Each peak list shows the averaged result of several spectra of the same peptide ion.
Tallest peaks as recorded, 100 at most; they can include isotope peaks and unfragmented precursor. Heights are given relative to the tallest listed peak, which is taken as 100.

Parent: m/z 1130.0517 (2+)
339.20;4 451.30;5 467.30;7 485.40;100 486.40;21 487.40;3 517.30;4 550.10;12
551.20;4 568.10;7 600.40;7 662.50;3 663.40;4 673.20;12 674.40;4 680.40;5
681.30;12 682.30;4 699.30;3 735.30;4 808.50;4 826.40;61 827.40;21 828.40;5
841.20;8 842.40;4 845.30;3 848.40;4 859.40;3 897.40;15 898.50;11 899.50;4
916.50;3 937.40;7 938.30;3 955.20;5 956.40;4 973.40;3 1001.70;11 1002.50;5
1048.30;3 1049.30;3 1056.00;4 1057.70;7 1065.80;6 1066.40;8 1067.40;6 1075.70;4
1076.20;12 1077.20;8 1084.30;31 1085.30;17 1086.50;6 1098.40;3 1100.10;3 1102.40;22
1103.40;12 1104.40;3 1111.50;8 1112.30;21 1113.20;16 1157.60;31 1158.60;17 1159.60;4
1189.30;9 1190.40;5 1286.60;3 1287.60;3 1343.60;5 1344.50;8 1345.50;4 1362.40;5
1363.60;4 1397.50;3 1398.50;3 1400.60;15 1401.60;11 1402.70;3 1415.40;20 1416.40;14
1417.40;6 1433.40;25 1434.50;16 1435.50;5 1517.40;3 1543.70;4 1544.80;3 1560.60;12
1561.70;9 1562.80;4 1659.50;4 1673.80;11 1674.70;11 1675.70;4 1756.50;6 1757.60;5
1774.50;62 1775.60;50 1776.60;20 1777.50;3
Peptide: EQGATVLC[+57.0215]GGEPYAPEDPKLK - 99%
Calculated mass: 2258.0889 Da | Explained intensity: 66% | Bond coverage: 12 of 20 | Taxon: Rattus norvegicus
Peak identities: y4 485.40; y5 +D 600.40; y7 +PE 826.40; y8 +A 897.40; y10 +PY 1157.60; y11 +E 1286.60; y12 +G 1343.60; y13 +G 1400.60; y14 +C[+57.0215] 1560.60; y15 +L 1673.80; y17++ +TV 937.40; y19++ +GA 1001.70; b7 699.30; b8 +C[+57.0215] 859.40; b10 +GG 973.40; b11 +E 1102.40; b13 +PY 1362.40; b14 +A 1433.40; b16 +PE 1659.50; b17 +D 1774.50; y4-H2O 467.30; y14-NH3 1543.70; b6-H2O 568.10; b7-H2O 681.30; b8-H2O 841.20; b11-H2O 1084.30; b13-H2O 1344.50; y4 13C 486.40; y7 13C 827.40; y8 13C 898.50; b11-H2O 13C 1085.30; b11 13C 1103.40; y10 13C 1158.60; y11 13C 1287.60; b13 13C 1363.60; y13 13C 1401.60; b14 13C 1434.50; y14-NH3 13C 1544.80; y14 13C 1561.70; y15 13C 1674.70; b17 13C 1775.60

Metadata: The origin of the sample is Rattus norvegicus. Fragmentation method: CID. Expect fragment mass errors of up to 0.5 m/z.